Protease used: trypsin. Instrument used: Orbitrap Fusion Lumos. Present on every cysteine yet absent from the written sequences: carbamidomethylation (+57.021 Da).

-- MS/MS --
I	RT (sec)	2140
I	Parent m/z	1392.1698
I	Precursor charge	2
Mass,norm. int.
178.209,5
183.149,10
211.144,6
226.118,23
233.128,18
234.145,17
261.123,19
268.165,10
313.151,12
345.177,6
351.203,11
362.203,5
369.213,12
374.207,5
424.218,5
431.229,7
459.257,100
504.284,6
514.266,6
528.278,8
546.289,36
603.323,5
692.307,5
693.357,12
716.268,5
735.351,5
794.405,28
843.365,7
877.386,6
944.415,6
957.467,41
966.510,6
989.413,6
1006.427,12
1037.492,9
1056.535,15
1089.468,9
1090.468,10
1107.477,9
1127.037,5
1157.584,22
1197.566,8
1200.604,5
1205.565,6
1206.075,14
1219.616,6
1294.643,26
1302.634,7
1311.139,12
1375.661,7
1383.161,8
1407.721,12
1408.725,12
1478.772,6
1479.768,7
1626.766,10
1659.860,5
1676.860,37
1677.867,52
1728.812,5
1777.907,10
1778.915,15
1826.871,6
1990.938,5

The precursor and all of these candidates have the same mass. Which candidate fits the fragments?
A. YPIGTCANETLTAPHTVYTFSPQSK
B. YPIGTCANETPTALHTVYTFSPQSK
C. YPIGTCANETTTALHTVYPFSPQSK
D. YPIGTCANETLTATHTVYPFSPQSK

The answer is B.

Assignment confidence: secure
Fragment ions:
234.145,y2
362.203,y3
459.257,y4
546.289,y5
693.357,y6
794.405,y7
957.467,y8
1056.535,y9
1157.584,y10
1294.643,y11
1407.721,y12
1478.772,y13
1676.860,y15
1777.907,y16
1205.565,y22 2+
261.123,b2
374.207,b3
431.229,b4
692.307,b6
877.386,b8
1006.427,b9
1107.477,b10
1626.766,b15
1826.871,b17
345.177,y3-NH3
528.278,y5-H2O
514.266,b5-H2O
1089.468,b10-H2O
1037.492,b19-NH3 2+
233.128,a2
1383.161,parent-H2O 2+
183.149,internal PI-CO
211.144,internal PI
226.118,internal PQ
268.165,internal PIG
313.151,internal SPQ
369.213,internal PIGT
1090.468,b10-H2O isotope
1206.075,y22 2+ isotope
1408.725,y12 isotope
1479.768,y13 isotope
1677.867,y15 isotope
1778.915,y16 isotope